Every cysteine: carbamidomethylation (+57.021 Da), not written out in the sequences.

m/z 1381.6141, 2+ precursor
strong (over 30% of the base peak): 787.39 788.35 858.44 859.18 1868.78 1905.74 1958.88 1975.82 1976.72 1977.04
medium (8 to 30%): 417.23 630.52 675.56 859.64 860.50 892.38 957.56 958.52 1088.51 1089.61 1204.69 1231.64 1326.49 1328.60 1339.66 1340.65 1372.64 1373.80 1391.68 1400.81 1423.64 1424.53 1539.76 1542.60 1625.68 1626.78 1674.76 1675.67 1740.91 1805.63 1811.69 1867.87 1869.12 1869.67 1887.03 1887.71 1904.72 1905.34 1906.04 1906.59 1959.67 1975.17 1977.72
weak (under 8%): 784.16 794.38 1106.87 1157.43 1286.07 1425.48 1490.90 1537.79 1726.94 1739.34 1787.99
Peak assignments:
m/z 417.23: y4
m/z 787.39: y8
m/z 858.44: y9
m/z 957.56: y10
m/z 958.52: y10 13C
m/z 1088.51: y11
m/z 1089.61: y11 13C
m/z 1339.66: b13
m/z 1372.64: prec-H2O²⁺
m/z 1423.64: y14
m/z 1424.53: y14 13C
m/z 1542.60: b15-NH3
m/z 1625.68: y16
m/z 1626.78: y16 13C
m/z 1674.76: b16
m/z 1805.63: b17
m/z 1867.87: y19
m/z 1904.72: b18
m/z 1958.88: b19-NH3
m/z 1975.82: b19
m/z 1976.72: b19 13C
Hits:
1) IYGELVGYGANSDGYDMVAPSGEGGQR (confidence 90%)
Mods: none; Formula: C118H176N32O43S; Theoretical neutral mass: 2761.2290 Da; Precursor error: -5.5 ppm; Matched intensity: 46%; Bond coverage: 8 of 26; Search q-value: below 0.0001; Source protein: Nodulation protein E (AB1Y20_014637, A0AB34IBD7); Order not shown by the fragments: I1-Y8, G9-N11, S12-D13, G14-D16, P20-E23, G24-R27

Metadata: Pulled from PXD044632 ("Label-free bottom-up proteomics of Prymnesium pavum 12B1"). The material is from Prymnesium parvum. Protease: trypsin. Run on Orbitrap Fusion, fragmented with CID. Low-resolution MS/MS; allow 0.5 m/z on fragment masses.